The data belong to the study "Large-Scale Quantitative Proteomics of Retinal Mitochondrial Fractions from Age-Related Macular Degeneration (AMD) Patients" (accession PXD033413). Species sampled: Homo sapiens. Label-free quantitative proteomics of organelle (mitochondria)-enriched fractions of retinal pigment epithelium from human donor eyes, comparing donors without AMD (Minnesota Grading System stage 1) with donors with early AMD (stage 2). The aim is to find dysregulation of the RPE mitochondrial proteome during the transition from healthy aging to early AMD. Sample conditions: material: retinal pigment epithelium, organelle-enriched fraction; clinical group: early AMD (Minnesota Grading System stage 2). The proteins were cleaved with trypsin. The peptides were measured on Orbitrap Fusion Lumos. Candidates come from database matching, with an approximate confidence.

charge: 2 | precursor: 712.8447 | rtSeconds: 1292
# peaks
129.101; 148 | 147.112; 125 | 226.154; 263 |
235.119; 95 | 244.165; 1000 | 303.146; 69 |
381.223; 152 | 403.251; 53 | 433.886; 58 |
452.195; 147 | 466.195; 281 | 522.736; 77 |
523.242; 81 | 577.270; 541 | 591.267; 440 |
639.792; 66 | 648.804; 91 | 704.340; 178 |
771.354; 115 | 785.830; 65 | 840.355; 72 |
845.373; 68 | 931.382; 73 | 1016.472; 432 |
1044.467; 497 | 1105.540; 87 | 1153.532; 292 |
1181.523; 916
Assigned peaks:
147.112,y(1) +K
244.165,y(2) +P
381.223,y(3) +H
771.354,b(6)
931.382,b(7) +C(+57.02)
466.195,b(7)^2
1044.467,b(8) +L
522.736,b(8)^2
1181.523,b(9) +H
591.267,b(9)^2
639.792,b(10)^2 +P
129.101,y(1)-H2O
226.154,y(2)-H2O
303.146,b(2)-NH3
1016.472,a(8)
1153.532,a(9)
235.119,internal HP
523.242,b(8)^2+i
Best hit: YRGQEHC(+57.02)LHPK - 99%
Modified residues: carbamidomethylation on C7 | Chemical formula: C61H93N21O17S | Backbone bonds with an ion: 5 of 10 | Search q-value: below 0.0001 | Protein's organism: Homo sapiens | Observed mass: 1423.675 Da